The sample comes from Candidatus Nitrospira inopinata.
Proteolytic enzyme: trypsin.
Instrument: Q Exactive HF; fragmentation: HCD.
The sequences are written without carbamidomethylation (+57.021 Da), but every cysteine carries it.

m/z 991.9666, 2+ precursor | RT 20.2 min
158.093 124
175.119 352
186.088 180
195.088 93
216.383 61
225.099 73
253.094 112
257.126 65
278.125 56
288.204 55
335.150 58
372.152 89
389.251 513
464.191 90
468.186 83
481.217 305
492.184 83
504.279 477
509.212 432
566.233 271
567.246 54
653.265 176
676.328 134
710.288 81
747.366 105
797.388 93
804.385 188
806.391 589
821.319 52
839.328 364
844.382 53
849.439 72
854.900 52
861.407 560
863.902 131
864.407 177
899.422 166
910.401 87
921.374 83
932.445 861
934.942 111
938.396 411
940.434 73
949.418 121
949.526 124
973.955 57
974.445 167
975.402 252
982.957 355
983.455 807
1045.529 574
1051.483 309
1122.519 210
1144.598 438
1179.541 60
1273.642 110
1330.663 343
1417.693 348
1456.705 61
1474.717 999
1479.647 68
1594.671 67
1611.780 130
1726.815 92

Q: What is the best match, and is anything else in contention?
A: NAADHGSGEVIAGGAGDDTIR - almost certain, 99%

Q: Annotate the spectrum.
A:
m/z 175.119: y1
m/z 288.204: y2
m/z 389.251: y3
m/z 504.279: y4
m/z 676.328: y6
m/z 747.366: y7
m/z 804.385: y8
m/z 861.407: y9
m/z 932.445: y10
m/z 1045.529: y11
m/z 1144.598: y12
m/z 1273.642: y13
m/z 1330.663: y14
m/z 1417.693: y15
m/z 1474.717: y16
m/z 1611.780: y17
m/z 806.391: y17^2+
m/z 1726.815: y18
m/z 863.902: y18^2+
m/z 899.422: y19^2+
m/z 934.942: y20^2+
m/z 186.088: b2
m/z 257.126: b3
m/z 372.152: b4
m/z 509.212: b5
m/z 566.233: b6
m/z 653.265: b7
m/z 710.288: b8
m/z 839.328: b9
m/z 938.396: b10
m/z 1051.483: b11
m/z 1122.519: b12
m/z 1179.541: b13
m/z 1479.647: b17
m/z 1594.671: b18
m/z 844.382: y9-NH3
m/z 1456.705: y16-H2O
m/z 797.388: y17-H2O^2+
m/z 854.900: y18-H2O^2+
m/z 492.184: b5-NH3
m/z 821.319: b9-H2O
m/z 921.374: b10-NH3
m/z 158.093: a2
m/z 481.217: a5
m/z 910.401: a10
m/z 982.957: precursor-H2O^2+
m/z 983.455: precursor-NH3^2+
m/z 195.088: internal HG
m/z 225.099: internal DH-CO
m/z 253.094: internal DH
m/z 864.407: y18^2+ 13C

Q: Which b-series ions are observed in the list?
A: b2, b3, b4, b5, b6, b7, b8, b9, b10, b11, b12, b13, b17 and b18.